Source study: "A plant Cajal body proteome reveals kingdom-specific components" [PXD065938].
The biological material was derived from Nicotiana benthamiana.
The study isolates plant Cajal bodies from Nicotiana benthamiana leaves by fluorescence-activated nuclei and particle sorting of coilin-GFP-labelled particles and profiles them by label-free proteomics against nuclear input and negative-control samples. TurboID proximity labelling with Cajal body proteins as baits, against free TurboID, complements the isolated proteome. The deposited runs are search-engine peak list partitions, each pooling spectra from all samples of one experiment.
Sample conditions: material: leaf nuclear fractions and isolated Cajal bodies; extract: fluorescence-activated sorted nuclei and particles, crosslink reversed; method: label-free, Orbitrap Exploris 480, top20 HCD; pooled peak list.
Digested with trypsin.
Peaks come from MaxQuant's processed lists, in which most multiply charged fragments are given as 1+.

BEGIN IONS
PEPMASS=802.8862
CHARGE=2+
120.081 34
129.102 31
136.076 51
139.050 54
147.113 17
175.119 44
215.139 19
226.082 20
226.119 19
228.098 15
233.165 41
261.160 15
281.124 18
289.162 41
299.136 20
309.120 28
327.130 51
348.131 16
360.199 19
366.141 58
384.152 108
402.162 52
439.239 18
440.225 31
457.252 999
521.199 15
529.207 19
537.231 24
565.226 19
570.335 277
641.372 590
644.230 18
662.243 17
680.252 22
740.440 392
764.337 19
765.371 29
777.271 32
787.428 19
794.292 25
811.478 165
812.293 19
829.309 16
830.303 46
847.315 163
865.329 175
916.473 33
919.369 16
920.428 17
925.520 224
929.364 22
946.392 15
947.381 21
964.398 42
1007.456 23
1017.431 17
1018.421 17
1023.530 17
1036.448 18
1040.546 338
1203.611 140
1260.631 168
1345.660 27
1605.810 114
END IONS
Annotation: {"Imm-Y": 136.076, "b2-H2O": 139.050, "y1": 175.119, "b3-H2O": 226.082, "int. PAG": 226.119, "y3": 289.162, "b4-H2O": 327.130, "y4": 360.199, "b5-H2O": 384.152, "b5": 402.162, "y5-NH3": 440.225, "y5": 457.252, "a6": 537.231, "b6": 565.226, "y6": 570.335, "y7": 641.372, "b7-H2O": 662.243, "b7": 680.252, "y8": 740.440, "b8-NH3": 777.271, "b8": 794.292, "y9": 811.478, "b9-H2O": 847.315, "b9": 865.329, "y10": 925.520, "b10-H2O": 946.392, "b10-NH3": 947.381, "b10": 964.398, "b11-H2O": 1017.431, "y11-NH3": 1023.530, "y11": 1040.546, "y12": 1203.611, "y13": 1260.631}
Call: (+42.01)-GGSTGYDNAVALPAGGR
P(correct): 65%
Neutral mass: 1603.758 Da